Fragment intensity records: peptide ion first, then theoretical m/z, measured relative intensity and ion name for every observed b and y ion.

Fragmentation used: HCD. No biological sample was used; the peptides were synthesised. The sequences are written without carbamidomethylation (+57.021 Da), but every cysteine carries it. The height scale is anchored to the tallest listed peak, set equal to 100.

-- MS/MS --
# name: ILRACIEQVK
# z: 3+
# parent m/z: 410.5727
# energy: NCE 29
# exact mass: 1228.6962
Peak;mass;height;ion
1;147.113;14;y1
2;192.142;1;b3++
3;227.175;1;b2
4;227.660;1;b4++
5;246.181;9;y2
6;307.676;2;b5++
7;374.240;3;y3
8;383.277;1;b3
9;454.314;1;b4
10;502.271;24;y8++
11;503.282;9;y4
12;558.813;100;y9++
13;614.344;12;b5
14;616.366;4;y5
15;727.428;1;b6
16;776.397;1;y6
17;847.434;2;y7
18;856.471;1;b7
19;984.530;1;b8

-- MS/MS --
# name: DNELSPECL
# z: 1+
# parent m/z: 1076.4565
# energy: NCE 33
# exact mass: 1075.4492
Peak;mass;height;ion
1;132.102;2;y1
2;230.077;25;b2
3;292.133;100;y2
4;359.120;40;b3
5;421.175;9;y3
6;472.204;6;b4
7;518.228;74;y4
8;559.236;5;b5
9;605.260;13;y5

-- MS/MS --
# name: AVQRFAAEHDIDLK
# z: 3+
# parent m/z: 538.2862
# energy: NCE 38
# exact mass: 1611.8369
Peak;mass;height;ion
1;147.113;73;y1
2;171.113;10;b2
3;228.140;3;b4++
4;260.197;88;y2
5;299.171;3;b3
6;301.674;1;b5++
7;337.193;2;b6++
8;370.701;7;y6++
9;372.711;1;b7++
10;375.224;9;y3
11;437.233;1;b8++
12;455.272;13;b4
13;470.740;2;y8++
14;488.308;8;y4
15;505.762;28;b9++
16;506.259;13;y9++
17;563.275;100;b10++
18;602.341;8;b5
19;603.335;16;y5
20;619.817;8;b11++
21;657.844;1;y11++
22;673.378;18;b6
23;677.331;50;b12++
24;721.873;6;y12++
25;740.394;7;y6
26;744.415;27;b7
27;771.407;1;y13++
28;869.436;2;y7
29;873.458;70;b8
30;940.473;2;y8
31;1010.517;2;b9
32;1011.511;1;y9
33;1125.544;2;b10
34;1158.579;1;y10
35;1353.655;1;b12

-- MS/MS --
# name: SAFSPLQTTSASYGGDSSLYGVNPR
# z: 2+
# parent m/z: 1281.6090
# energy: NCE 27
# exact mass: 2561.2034
Peak;mass;height;ion
1;175.119;4;y1
2;272.172;35;y2
3;306.145;5;b3
4;386.215;45;y3
5;393.177;10;b4
6;485.283;3;y4
7;490.230;4;b5
8;542.305;47;y5
9;603.314;10;b6
10;705.368;26;y6
11;731.372;18;b7
12;818.452;5;y7
13;832.420;12;b8
14;905.484;5;y8
15;933.468;4;b9
16;992.516;26;y9
17;1020.500;5;b10
18;1085.524;100;y21++
19;1091.537;5;b11
20;1107.543;4;y10
21;1129.040;34;y22++
22;1164.564;19;y11
23;1178.569;5;b12
24;1202.574;5;y23++
25;1221.586;77;y12
26;1384.649;42;y13
27;1471.681;67;y14
28;1542.718;31;y15
29;1629.750;40;y16
30;1730.798;26;y17
31;1831.846;44;y18
32;1959.904;11;y19

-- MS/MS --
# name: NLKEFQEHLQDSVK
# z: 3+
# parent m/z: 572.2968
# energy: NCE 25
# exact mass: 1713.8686
Peak;mass;height;ion
1;147.113;16;y1
2;228.134;13;b2
3;246.181;2;y2
4;333.213;16;y3
5;356.229;1;b3
6;413.725;11;y7++
7;448.240;2;y4
8;478.246;3;y8++
9;485.272;4;b4
10;513.754;16;b8++
11;570.296;7;b9++
12;576.299;10;y5
13;615.809;17;y10++
14;632.340;1;b5
15;634.325;4;b10++
16;680.331;44;y11++
17;689.383;13;y6
18;691.839;23;b11++
19;735.355;13;b12++
20;744.378;100;y12++
21;760.399;1;b6
22;784.889;8;b13++
23;800.920;6;y13++
24;826.442;5;y7
25;889.441;4;b7
26;955.484;3;y8
27;1026.500;1;b8
28;1083.543;1;y9
29;1230.611;1;y10